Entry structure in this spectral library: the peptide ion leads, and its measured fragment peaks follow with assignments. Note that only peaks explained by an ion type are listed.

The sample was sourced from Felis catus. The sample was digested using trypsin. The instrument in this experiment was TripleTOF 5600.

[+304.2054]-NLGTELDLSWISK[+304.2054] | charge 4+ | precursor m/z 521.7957
159.09 (100) immonium W
201.13 (12) int(LS)
305.21 (13) intact tag
419.25 (93) b1
451.31 (82) y1
532.33 (20) b2
538.35 (52) y2
589.36 (13) b3
801.43 (9) b5-H2O
819.46 (10) b5
1029.56 (14) b7-H2O
1047.56 (15) b7
P(correct): 99%